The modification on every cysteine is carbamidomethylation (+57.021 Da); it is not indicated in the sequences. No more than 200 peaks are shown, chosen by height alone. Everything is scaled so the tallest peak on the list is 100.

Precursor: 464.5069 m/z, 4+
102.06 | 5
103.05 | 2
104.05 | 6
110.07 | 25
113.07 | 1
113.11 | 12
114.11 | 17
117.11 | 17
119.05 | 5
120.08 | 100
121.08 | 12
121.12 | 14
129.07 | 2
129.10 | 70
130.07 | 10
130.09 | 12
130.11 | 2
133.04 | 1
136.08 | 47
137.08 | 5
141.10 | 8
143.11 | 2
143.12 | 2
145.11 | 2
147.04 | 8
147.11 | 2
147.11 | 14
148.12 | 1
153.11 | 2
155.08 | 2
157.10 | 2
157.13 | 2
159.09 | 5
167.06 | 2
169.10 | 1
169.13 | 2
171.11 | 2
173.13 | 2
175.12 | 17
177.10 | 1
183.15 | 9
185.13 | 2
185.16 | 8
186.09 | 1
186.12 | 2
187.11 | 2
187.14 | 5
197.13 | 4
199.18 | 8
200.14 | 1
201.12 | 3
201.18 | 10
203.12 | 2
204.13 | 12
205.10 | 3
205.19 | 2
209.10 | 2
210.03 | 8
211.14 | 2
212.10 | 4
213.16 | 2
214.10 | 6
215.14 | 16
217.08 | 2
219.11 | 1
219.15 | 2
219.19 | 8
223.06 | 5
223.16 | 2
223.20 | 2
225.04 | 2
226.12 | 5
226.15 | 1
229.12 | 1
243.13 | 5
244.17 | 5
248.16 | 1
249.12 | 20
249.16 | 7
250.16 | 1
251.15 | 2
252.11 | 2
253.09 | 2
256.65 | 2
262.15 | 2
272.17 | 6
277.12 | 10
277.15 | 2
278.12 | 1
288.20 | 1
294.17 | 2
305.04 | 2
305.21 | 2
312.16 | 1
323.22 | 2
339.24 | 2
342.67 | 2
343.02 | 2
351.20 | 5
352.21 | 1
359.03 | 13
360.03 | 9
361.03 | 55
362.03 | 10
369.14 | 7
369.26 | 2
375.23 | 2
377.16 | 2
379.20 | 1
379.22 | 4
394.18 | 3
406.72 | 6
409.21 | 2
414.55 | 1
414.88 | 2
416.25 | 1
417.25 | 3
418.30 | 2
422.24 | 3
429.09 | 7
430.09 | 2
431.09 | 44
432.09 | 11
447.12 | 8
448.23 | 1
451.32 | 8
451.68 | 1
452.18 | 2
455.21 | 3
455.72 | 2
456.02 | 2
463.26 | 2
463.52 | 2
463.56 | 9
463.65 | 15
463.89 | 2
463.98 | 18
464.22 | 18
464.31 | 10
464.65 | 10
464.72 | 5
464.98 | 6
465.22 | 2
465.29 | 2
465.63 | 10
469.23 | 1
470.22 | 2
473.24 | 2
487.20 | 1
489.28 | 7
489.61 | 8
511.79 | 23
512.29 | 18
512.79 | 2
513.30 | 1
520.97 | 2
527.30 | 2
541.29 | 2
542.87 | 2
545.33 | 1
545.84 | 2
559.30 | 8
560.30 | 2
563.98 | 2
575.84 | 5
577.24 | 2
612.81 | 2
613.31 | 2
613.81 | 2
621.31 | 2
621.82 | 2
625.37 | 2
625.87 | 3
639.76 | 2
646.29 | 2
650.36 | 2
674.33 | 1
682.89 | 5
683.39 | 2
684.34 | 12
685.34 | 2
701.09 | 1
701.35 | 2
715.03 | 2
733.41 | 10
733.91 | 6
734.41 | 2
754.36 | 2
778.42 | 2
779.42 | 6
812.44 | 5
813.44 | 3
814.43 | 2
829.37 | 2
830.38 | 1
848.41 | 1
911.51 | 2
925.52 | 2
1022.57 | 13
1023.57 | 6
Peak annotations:
175.12,y1 +R
262.15,y2 +S
375.23,y3 +L
256.65,y4++ +H
684.34,y6 +GD
342.67,y6++
812.44,y7 +K
406.72,y7++
925.52,y8 +L
1022.57,y9 +P
511.79,y9++
575.84,y10++ +K
625.37,y11++ +V
417.25,y11+++
682.89,y12++ +D
733.41,y13++ +T
489.28,y13+++
277.12,b2 +FE
473.24,b4-H2O
249.12,a2
339.24,int. KPL
102.06,immonium E
110.07,immonium H
120.08,immonium F
121.08,immonium F isotope
278.12,b2 isotope
489.61,y13+++ isotope
512.29,y9++ isotope
512.79,y9++ 2nd isotope
513.30,y9++ 3rd isotope
625.87,y11++ isotope
683.39,y12++ isotope
685.34,y6 isotope
733.91,y13++ isotope
734.41,y13++ 2nd isotope
813.44,y7 isotope
1023.57,y9 isotope
Assignment: FEITDVKPLKGDHLSR (high, 99%)
Molecular formula: C83H135N23O25; Calculated mass: 1853.9999 Da; Matched intensity: 28%; Protein: RNA-binding protein PNO1 (PNO1, Q9NRX1); Residues: 163-178; Species: Homo sapiens; Neutral mass: 1853.998 Da; Residues the ladder does not order: F1-E2, G11-D12

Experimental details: Sample from Homo sapiens. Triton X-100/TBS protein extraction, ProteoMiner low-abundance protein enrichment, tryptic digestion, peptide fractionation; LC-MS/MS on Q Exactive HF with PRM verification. The sample: material: kidney tissue; method: LC-MS/MS, Q Exactive HF. Fragmentation: HCD.